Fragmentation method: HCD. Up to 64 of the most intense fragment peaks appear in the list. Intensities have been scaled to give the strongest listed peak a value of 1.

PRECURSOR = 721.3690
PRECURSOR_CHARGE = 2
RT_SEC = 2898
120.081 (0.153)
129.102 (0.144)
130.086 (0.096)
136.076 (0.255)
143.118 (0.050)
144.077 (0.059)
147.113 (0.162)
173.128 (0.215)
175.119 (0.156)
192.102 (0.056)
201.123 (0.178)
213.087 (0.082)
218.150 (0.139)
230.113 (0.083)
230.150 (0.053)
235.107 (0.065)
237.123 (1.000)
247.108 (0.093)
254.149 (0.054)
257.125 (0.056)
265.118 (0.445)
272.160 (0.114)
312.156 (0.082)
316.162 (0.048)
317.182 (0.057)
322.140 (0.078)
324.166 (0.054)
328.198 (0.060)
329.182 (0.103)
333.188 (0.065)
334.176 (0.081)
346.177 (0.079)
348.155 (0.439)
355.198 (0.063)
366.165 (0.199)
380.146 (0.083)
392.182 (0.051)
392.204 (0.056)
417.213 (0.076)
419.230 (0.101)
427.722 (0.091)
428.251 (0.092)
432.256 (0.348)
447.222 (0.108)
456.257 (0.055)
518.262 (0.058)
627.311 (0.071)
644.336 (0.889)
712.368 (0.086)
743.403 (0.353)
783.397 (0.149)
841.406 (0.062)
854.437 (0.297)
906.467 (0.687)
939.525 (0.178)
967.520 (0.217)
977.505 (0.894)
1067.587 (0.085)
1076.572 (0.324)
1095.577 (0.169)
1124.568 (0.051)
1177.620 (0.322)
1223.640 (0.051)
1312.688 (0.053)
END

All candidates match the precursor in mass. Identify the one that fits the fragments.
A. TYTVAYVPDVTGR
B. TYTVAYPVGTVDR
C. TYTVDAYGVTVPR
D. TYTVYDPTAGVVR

A, that is, TYTVAYVPDVTGR.

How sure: 0.99
Marked peaks: 237.123 [a2] | 977.505 [y9] | 644.336 [y6] | 906.467 [y8] | 265.118 [b2] | 348.155 [b3-H2O] | 743.403 [y7] | 432.256 [y4] | 1076.572 [y10] | 1177.620 [y11] | 136.076 [imm. Y] | 173.128 [int. TV-CO] | 366.165 [b3] | 201.123 [int. TV] | 175.119 [y1] | 272.160 [int. TVA] | 447.222 [b4-H2O] | 247.108 [b2-H2O] | 712.368 [p-H2O 2+] | 312.156 [int. VPD] | 213.087 [int. PD] | 334.176 [int. VAY] | 627.311 [y6-NH3] | 333.188 [y3] | 235.107 [int. AY] | 518.262 [b5-H2O] | 254.149 [int. TVA-H2O] | 316.162 [y3-NH3]